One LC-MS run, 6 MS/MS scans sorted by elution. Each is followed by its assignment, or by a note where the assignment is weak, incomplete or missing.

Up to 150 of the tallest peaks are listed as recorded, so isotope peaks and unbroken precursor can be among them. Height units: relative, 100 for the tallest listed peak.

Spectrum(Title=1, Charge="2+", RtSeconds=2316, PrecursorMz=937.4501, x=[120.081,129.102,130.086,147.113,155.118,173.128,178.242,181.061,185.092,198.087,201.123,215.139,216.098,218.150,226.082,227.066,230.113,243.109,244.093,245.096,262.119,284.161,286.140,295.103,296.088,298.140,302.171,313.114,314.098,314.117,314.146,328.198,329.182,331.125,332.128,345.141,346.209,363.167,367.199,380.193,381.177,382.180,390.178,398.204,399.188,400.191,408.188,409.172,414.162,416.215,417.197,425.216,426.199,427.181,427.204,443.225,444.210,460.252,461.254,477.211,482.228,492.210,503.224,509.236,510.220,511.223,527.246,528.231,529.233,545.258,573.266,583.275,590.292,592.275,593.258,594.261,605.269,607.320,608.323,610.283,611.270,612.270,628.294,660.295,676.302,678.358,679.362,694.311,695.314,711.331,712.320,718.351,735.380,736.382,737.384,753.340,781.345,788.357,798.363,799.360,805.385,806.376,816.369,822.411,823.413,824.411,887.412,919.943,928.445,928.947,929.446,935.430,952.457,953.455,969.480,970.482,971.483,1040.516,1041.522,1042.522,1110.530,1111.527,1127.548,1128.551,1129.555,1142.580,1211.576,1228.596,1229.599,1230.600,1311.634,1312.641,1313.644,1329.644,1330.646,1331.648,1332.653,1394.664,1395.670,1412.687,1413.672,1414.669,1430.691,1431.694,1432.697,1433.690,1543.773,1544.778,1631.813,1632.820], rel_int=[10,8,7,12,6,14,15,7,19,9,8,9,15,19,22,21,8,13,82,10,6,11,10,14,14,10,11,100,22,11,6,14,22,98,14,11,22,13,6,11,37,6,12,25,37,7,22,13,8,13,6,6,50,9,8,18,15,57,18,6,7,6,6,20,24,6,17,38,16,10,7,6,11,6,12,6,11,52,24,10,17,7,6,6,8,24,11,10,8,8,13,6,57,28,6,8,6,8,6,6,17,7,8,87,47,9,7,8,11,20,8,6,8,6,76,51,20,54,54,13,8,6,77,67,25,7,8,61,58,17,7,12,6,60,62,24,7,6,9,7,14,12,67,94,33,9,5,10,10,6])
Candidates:
- QN[+0.9840]SITTTSAFSGAFNQAK (90%)
- Q[+0.9840]NSITTTSAFSGAFNQAK (10%)
Localization is not certain.
Formula: C80H124N22O30 | Calculated monoisotopic mass: 1872.8854 Da | Organism: Prevotella intermedia
Explained peaks for the first candidate: 147.113 [y1], 218.150 [y2], 346.209 [y3], 460.252 [y4], 607.320 [y5], 678.358 [y6], 735.380 [y7], 822.411 [y8], 969.480 [y9], 1040.516 [y10], 1127.548 [y11], 1228.596 [y12], 1329.644 [y13], 1430.691 [y14], 1543.773 [y15], 244.093 [b2], 331.125 [b3], 444.210 [b4], 545.258 [b5], 129.102 [y1-H2O], 130.086 [y1-NH3], 201.123 [y2-NH3], 328.198 [y3-H2O], 329.182 [y3-NH3], 443.225 [y4-NH3], 590.292 [y5-NH3], 718.351 [y7-NH3], 805.385 [y8-NH3], 952.457 [y9-NH3], 1110.530 [y11-NH3], 1211.576 [y12-NH3], 1311.634 [y13-H2O], 1412.687 [y14-H2O], 1413.672 [y14-NH3], 226.082 [b2-H2O], 227.066 [b2-NH3], 313.114 [b3-H2O], 314.098 [b3-NH3], 426.199 [b4-H2O], 427.181 [b4-NH3], 527.246 [b5-H2O], 528.231 [b5-NH3], 628.294 [b6-H2O], 816.369 [b8-H2O], 887.412 [b9-H2O], 216.098 [a2], 416.215 [a4], 928.445 [prec-H2O++], 215.139 [int(IT)], 243.109 [int(NQ)], 262.119 [int(FN)], 284.161 [int(SIT-H2O)], 302.171 [int(SIT)], 314.146 [int(NQA)], 363.167 [int(AFSG)], 390.178 [int(FNQ)], 417.197 [int(N[+0.9840]SIT)], 120.081 [F immonium], 245.096 [b2 isotope], 314.117 [b3-H2O isotope], 332.128 [b3 isotope], 427.204 [b4-H2O isotope], 461.254 [y4 isotope], 529.233 [b5-NH3 isotope], 608.323 [y5 isotope], 679.362 [y6 isotope], 736.382 [y7 isotope], 737.384 [y7 2nd isotope], 823.413 [y8 isotope], 824.411 [y8 2nd isotope], 928.947 [prec-H2O++ isotope], 929.446 [prec-H2O++ 2nd isotope], 953.455 [y9-NH3 isotope], 970.482 [y9 isotope], 971.483 [y9 2nd isotope], 1041.522 [y10 isotope], 1042.522 [y10 2nd isotope], 1111.527 [y11-NH3 isotope], 1128.551 [y11 isotope], 1129.555 [y11 2nd isotope], 1229.599 [y12 isotope], 1230.600 [y12 2nd isotope], 1330.646 [y13 isotope], 1331.648 [y13 2nd isotope], 1332.653 [y13 3rd isotope], 1414.669 [y14-NH3 isotope], 1431.694 [y14 isotope], 1432.697 [y14 2nd isotope], 1433.690 [y14 3rd isotope], 1544.778 [y15 isotope]

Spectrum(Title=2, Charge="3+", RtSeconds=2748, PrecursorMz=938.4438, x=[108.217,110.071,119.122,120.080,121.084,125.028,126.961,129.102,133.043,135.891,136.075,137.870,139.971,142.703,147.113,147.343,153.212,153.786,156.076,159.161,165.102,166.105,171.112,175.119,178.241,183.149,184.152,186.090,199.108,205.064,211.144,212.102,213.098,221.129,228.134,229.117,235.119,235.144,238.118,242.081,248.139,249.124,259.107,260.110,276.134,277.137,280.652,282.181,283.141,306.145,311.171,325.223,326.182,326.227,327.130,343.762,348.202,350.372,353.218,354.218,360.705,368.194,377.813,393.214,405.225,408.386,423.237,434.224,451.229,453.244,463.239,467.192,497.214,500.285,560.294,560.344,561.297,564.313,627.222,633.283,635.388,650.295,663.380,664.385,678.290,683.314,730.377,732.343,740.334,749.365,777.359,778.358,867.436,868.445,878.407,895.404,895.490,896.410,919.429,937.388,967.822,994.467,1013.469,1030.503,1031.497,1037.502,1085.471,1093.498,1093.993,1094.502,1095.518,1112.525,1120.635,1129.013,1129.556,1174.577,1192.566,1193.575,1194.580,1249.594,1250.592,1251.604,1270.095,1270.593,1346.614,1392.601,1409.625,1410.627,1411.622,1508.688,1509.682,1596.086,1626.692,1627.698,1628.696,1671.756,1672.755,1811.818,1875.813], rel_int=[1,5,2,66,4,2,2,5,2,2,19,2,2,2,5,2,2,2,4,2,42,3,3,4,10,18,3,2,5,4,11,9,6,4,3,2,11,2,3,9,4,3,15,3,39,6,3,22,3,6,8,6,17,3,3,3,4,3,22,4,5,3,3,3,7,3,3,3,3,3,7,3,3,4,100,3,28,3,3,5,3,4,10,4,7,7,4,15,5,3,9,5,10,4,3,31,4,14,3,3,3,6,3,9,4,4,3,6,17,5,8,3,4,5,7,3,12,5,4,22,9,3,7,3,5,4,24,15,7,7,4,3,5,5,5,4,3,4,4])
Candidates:
- FQPIAAPNVGM[+15.9949]YVC[+57.0215]GPTVYGDPHLGH (99%)
Formula: C127H185N33O36S2 | Calculated monoisotopic mass: 2812.3101 Da | Organism: Prevotella intermedia
Explained peaks: 156.076 [y1], 213.098 [y2], 326.182 [y3], 463.239 [y4], 560.294 [y5], 280.652 [y5++], 732.343 [y7], 895.404 [y8], 994.467 [y9], 1095.518 [y10], 1192.566 [y11], 1249.594 [y12], 1409.625 [y13], 1508.688 [y14], 1671.756 [y15], 1875.813 [y17], 1093.498 [y20++], 1129.013 [y21++], 276.134 [b2], 1174.577 [y11-H2O], 1811.818 [y17-CH4SO], 259.107 [b2-NH3], 248.139 [a2], 171.112 [int(LG)], 183.149 [int(PI-CO)], 199.108 [int(PT)], 205.064 [int(GM[+15.9949])], 211.144 [int(PI)], 212.102 [int(PN)], 235.119 [int(PH)], 282.181 [int(PIA)], 283.141 [int(APN)], 311.171 [int(PNV)], 348.202 [int(PHL)], 353.218 [int(PIAA)], 368.194 [int(PNVG)], 405.225 [int(PHLG)], 467.192 [int(VGM[+15.9949]Y)], 564.313 [int(PIAAPN)], 633.283 [int(PTVYGD)], 678.290 [int(PNVGM[+15.9949]Y)], 110.071 [H immonium], 120.080 [F immonium], 133.043 [C(cam) immonium], 136.075 [Y immonium], 121.084 [F immonium isotope], 184.152 [int(PI-CO) isotope], 260.110 [b2-NH3 isotope], 277.137 [b2 isotope], 354.218 [int(PIAA) isotope], 561.297 [y5 isotope], 896.410 [y8 isotope], 1193.575 [y11 isotope], 1194.580 [y11 2nd isotope], 1250.592 [y12 isotope], 1251.604 [y12 2nd isotope], 1410.627 [y13 isotope], 1411.622 [y13 2nd isotope], 1509.682 [y14 isotope], 1672.755 [y15 isotope]

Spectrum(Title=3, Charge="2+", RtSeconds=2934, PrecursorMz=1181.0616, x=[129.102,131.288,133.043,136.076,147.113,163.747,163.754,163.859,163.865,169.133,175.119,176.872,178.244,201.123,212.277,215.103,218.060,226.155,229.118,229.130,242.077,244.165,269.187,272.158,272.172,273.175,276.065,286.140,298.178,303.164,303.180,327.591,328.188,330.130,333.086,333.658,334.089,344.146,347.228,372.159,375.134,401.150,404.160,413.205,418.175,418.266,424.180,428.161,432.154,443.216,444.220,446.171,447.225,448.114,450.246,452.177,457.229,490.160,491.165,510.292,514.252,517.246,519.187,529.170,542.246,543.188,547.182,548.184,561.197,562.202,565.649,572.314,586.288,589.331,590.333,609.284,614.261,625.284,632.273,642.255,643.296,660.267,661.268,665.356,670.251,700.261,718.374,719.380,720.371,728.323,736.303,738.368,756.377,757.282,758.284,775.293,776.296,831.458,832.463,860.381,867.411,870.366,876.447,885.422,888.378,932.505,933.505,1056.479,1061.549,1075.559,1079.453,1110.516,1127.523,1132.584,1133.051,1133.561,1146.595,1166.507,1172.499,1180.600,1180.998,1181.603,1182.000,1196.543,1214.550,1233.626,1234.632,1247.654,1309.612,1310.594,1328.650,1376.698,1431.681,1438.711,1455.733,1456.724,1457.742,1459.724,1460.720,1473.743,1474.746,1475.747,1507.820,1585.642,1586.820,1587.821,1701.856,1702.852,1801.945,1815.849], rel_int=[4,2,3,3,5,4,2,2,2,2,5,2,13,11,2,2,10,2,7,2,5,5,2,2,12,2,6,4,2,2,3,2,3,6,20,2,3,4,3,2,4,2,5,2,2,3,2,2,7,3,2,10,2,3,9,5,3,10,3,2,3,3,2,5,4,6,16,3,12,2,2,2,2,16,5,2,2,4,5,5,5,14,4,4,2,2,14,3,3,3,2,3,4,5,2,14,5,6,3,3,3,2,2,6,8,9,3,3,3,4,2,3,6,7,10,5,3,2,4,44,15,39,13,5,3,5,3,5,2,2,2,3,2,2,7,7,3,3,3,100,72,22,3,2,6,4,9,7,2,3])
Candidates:
- DIGC[+57.0215]DVDIPE[+14.0157]TAETLEGNASIK (60%)
- DIGC[+57.0215]DVDIPETAE[+14.0157]TLEGNASIK (25%)
- other (15%)
Localization is not certain.
Explained peaks for the first candidate: 147.113 [y1], 347.228 [y3], 418.266 [y4], 589.331 [y6], 718.374 [y7], 831.458 [y8], 932.505 [y9], 1061.549 [y10], 1132.584 [y11], 1233.626 [y12], 1376.698 [y13], 1473.743 [y14], 1586.820 [y15], 1701.856 [y16], 229.118 [b2], 286.140 [b3], 446.171 [b4], 561.197 [b5], 660.267 [b6], 775.293 [b7], 888.378 [b8], 129.102 [y1-H2O], 1455.733 [y14-H2O], 1456.724 [y14-NH3], 428.161 [b4-H2O], 543.188 [b5-H2O], 642.255 [b6-H2O], 757.282 [b7-H2O], 870.366 [b8-H2O], 201.123 [a2], 418.175 [a4], 632.273 [a6], 860.381 [a8], 215.103 [int(DV)], 218.060 [int(GC[+57.0215])], 276.065 [int(C[+57.0215]D)], 328.188 [int(VDI)], 330.130 [int(DVD)], 333.086 [int(GC[+57.0215]D)], 375.134 [int(C[+57.0215]DV)], 413.205 [int(PE[+14.0157]TA)], 432.154 [int(GC[+57.0215]DV)], 443.216 [int(DVDI)], 490.160 [int(C[+57.0215]DVD)], 542.246 [int(PE[+14.0157]TAE)], 643.296 [int(PE[+14.0157]TAET)], 133.043 [C(cam) immonium], 334.089 [int(GC[+57.0215]D) isotope], 444.220 [int(DVDI) isotope], 491.165 [int(C[+57.0215]DVD) isotope], 562.202 [b5 isotope], 590.333 [y6 isotope], 661.268 [b6 isotope], 719.380 [y7 isotope], 758.284 [b7-H2O isotope], 776.296 [b7 isotope], 832.463 [y8 isotope], 933.505 [y9 isotope], 1234.632 [y12 isotope], 1474.746 [y14 isotope], 1475.747 [y14 2nd isotope], 1587.821 [y15 isotope], 1702.852 [y16 isotope]

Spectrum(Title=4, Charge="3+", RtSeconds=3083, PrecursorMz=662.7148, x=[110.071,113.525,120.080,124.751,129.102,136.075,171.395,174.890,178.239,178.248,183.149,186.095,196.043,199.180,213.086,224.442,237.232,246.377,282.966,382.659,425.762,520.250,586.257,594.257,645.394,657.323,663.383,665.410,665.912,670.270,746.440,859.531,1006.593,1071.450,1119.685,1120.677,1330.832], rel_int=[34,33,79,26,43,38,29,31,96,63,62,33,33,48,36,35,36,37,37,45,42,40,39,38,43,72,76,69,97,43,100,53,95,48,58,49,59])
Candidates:
- QTNAEIPIIFLTAK[+58.0055]QLK (35%)
- other (65%)
Explained peaks: 645.394 [y5], 746.440 [y6], 859.531 [y7], 1006.593 [y8], 1119.685 [y9], 665.410 [y11++], 657.323 [b6], 129.102 [y1-H2O], 213.086 [b2-NH3], 120.080 [F immonium], 665.912 [y11++ isotope]

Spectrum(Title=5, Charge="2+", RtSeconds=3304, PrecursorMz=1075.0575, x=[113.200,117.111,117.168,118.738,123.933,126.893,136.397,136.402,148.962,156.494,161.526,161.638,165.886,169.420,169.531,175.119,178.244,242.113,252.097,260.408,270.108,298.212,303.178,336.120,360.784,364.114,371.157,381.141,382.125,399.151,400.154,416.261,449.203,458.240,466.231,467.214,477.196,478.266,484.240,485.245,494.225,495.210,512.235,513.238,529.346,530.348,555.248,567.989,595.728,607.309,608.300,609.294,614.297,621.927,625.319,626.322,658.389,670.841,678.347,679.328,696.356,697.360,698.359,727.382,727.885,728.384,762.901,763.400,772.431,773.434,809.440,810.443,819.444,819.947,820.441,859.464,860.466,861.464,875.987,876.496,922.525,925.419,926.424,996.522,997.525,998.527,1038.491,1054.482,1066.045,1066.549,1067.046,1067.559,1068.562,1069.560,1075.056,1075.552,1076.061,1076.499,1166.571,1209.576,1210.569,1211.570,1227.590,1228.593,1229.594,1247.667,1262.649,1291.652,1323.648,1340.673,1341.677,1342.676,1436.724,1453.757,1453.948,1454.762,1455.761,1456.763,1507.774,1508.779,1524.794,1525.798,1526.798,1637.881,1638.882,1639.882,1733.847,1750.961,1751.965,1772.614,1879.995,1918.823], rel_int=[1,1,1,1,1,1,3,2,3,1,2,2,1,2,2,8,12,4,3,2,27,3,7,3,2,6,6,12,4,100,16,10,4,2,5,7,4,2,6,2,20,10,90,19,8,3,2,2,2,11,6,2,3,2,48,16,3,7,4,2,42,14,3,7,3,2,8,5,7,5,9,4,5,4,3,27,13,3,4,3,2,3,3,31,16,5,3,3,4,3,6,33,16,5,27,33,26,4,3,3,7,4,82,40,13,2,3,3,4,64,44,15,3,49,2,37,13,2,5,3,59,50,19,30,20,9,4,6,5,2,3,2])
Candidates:
- [+26.0157]-ENELLALLC[+57.0215]AHSNEILQR (80%)
- other (20%)
Explained peaks: 175.119 [y1], 303.178 [y2], 416.261 [y3], 529.346 [y4], 658.389 [y5], 772.431 [y6], 859.464 [y7], 996.522 [y8], 1067.559 [y9], 1227.590 [y10], 614.297 [y10++], 1340.673 [y11], 670.841 [y11++], 1453.757 [y12], 727.382 [y12++], 1524.794 [y13], 762.901 [y13++], 1637.881 [y14], 819.444 [y14++], 1750.961 [y15], 875.987 [y15++], 1879.995 [y16], 270.108 [b2], 399.151 [b3], 512.235 [b4], 625.319 [b5], 696.356 [b6], 809.440 [b7], 922.525 [b8], 1733.847 [b15], 1209.576 [y10-H2O], 1210.569 [y10-NH3], 1323.648 [y11-NH3], 1436.724 [y12-NH3], 1507.774 [y13-NH3], 252.097 [b2-H2O], 381.141 [b3-H2O], 382.125 [b3-NH3], 494.225 [b4-H2O], 495.210 [b4-NH3], 607.309 [b5-H2O], 678.347 [b6-H2O], 679.328 [b6-NH3], 242.113 [a2], 371.157 [a3], 484.240 [a4], 1066.045 [prec-H2O++], 1075.056 [prec++], 298.212 [int(LLA)], 458.240 [int(ALLC[+57.0215])], 400.154 [b3 isotope], 485.245 [a4 isotope], 513.238 [b4 isotope], 530.348 [y4 isotope], 626.322 [b5 isotope], 697.360 [b6 isotope], 698.359 [b6 2nd isotope], 727.885 [y12++ isotope], 728.384 [y12++ 2nd isotope], 763.400 [y13++ isotope], 773.434 [y6 isotope], 810.443 [b7 isotope], 819.947 [y14++ isotope], 860.466 [y7 isotope], 861.464 [y7 2nd isotope], 876.496 [y15++ isotope], 997.525 [y8 isotope], 998.527 [y8 2nd isotope], 1066.549 [prec-H2O++ isotope], 1067.046 [prec-H2O++ 2nd isotope], 1068.562 [y9 isotope], 1069.560 [y9 2nd isotope], 1075.552 [prec++ isotope], 1076.061 [prec++ 2nd isotope], 1211.570 [y10-NH3 isotope], 1228.593 [y10 isotope], 1229.594 [y10 2nd isotope], 1341.677 [y11 isotope], 1342.676 [y11 2nd isotope], 1454.762 [y12 isotope], 1455.761 [y12 2nd isotope], 1456.763 [y12 3rd isotope], 1508.779 [y13-NH3 isotope], 1525.798 [y13 isotope], 1526.798 [y13 2nd isotope], 1638.882 [y14 isotope], 1639.882 [y14 2nd isotope], 1751.965 [y15 isotope]

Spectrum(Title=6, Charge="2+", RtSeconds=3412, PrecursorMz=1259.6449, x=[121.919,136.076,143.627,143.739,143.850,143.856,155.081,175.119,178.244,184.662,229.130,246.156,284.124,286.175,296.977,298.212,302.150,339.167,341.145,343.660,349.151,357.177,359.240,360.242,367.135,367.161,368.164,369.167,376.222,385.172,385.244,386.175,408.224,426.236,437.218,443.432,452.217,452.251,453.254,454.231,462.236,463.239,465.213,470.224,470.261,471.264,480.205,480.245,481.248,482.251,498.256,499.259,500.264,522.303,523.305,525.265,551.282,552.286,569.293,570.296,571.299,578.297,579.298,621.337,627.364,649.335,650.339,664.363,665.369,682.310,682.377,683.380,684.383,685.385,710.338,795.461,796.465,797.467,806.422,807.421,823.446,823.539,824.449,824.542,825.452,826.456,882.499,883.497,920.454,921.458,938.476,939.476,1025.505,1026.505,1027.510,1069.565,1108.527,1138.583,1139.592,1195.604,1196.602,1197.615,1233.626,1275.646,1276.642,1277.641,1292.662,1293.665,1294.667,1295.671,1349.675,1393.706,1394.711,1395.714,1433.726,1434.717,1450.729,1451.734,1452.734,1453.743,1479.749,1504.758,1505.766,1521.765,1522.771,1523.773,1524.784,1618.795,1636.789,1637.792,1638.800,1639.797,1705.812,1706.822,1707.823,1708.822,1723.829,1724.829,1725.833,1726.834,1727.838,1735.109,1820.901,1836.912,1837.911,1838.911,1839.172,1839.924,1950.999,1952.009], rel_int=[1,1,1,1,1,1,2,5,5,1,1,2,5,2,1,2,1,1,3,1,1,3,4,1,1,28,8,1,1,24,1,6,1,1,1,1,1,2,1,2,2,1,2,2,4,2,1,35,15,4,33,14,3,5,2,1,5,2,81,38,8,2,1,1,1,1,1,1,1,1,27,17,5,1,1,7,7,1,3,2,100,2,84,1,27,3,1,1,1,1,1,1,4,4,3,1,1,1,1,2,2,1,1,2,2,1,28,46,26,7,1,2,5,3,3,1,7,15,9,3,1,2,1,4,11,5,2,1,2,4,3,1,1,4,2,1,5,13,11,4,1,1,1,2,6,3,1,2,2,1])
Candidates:
- [+26.0157]-AGETIALISDAGTPGISDPGFYLAR (90%)
Calculated monoisotopic mass: 2517.2751 Da | Organism: Prevotella intermedia
Explained peaks: 175.119 [y1], 246.156 [y2], 359.240 [y3], 522.303 [y4], 823.446 [y7], 938.476 [y8], 1025.505 [y9], 1138.583 [y10], 1195.604 [y11], 1292.662 [y12], 1393.706 [y13], 1450.729 [y14], 1521.765 [y15], 1636.789 [y16], 1723.829 [y17], 1836.912 [y18], 155.081 [b2], 284.124 [b3], 385.172 [b4], 498.256 [b5], 569.293 [b6], 682.377 [b7], 795.461 [b8], 882.499 [b9], 229.130 [y2-NH3], 806.422 [y7-NH3], 920.454 [y8-H2O], 1275.646 [y12-NH3], 1618.795 [y16-H2O], 1705.812 [y17-H2O], 367.161 [b4-H2O], 480.245 [b5-H2O], 551.282 [b6-H2O], 664.363 [b7-H2O], 357.177 [a4], 470.261 [a5], 286.175 [int(TIA)], 298.212 [int(IAL)], 302.150 [int(PGF)], 385.244 [int(ALIS)], 465.213 [int(PGFY)], 470.224 [int(PGISD)], 578.297 [int(PGFYL)], 649.335 [int(PGFYLA)], 136.076 [Y immonium], 360.242 [y3 isotope], 368.164 [b4-H2O isotope], 369.167 [b4-H2O 2nd isotope], 386.175 [b4 isotope], 471.264 [a5 isotope], 481.248 [b5-H2O isotope], 482.251 [b5-H2O 2nd isotope], 499.259 [b5 isotope], 500.264 [b5 2nd isotope], 523.305 [y4 isotope], 552.286 [b6-H2O isotope], 570.296 [b6 isotope], 571.299 [b6 2nd isotope], 579.298 [int(PGFYL) isotope], 683.380 [b7 isotope], 684.383 [b7 2nd isotope], 685.385 [b7 3rd isotope], 796.465 [b8 isotope], 797.467 [b8 2nd isotope], 807.421 [y7-NH3 isotope], 824.449 [y7 isotope], 825.452 [y7 2nd isotope], 826.456 [y7 3rd isotope], 921.458 [y8-H2O isotope], 939.476 [y8 isotope], 1026.505 [y9 isotope], 1027.510 [y9 2nd isotope], 1139.592 [y10 isotope], 1196.602 [y11 isotope], 1197.615 [y11 2nd isotope], 1276.642 [y12-NH3 isotope], 1277.641 [y12-NH3 2nd isotope]

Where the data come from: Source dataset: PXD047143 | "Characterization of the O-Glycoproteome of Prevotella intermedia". The biological material was derived from Prevotella intermedia ATCC 25611 = DSM 20706. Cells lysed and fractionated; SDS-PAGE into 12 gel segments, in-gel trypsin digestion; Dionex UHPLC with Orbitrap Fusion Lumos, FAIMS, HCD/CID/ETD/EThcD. Sample conditions: strain: ATCC 25611. Peptides were produced with trypsin as the protease. Measured on Orbitrap Fusion Lumos (HCD).